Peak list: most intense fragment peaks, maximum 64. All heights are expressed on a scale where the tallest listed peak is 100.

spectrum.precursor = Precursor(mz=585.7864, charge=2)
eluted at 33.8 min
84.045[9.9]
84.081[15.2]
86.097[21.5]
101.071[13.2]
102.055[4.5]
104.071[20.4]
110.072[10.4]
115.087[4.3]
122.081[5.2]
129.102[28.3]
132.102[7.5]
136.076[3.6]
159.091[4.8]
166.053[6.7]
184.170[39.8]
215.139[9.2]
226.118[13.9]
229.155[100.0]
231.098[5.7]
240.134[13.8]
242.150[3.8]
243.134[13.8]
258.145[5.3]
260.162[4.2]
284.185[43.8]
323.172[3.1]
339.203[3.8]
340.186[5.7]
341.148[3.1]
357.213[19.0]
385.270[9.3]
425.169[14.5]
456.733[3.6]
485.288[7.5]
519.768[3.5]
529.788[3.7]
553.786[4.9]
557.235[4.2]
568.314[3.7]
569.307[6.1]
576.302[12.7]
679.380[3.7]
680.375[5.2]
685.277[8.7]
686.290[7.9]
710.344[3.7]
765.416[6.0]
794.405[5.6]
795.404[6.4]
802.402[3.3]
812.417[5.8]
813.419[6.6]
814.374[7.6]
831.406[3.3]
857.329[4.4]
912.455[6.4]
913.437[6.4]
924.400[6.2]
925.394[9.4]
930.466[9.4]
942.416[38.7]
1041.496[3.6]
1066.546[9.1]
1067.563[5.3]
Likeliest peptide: KEPDSEQQPL - very strong
Calculated mass: 1169.5564 Da
Mass error: +1.5 ppm
Matched intensity: 41%
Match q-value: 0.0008
Species: Homo sapiens
Order not shown by the fragments: K1-E2, P3-Q7
Annotation: 132.102 y1, 229.155 y2, 357.213 y3, 258.145 b2, 942.416 b8, 339.203 y3-H2O, 340.186 y3-NH3, 240.134 b2-H2O, 924.400 b8-H2O, 925.394 b8-NH3, 685.277 int(PDSEQQ), 84.045 immonium E-H2O, 84.081 immonium K-NH3, 86.097 immonium L/I, 101.071 immonium Q, 102.055 immonium E

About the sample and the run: The specimen is from Homo sapiens. Recorded for this sample: strain: HMy2.C1R transfected with HLA-B*40:02; material: B lymphoblastoid cells; extract: HLA class I-bound peptides (W6/32 immunoaffinity, acid elution). Proteolytic digestion was not part of the sample preparation. The instrument in this experiment was Q Exactive; ions were fragmented by HCD.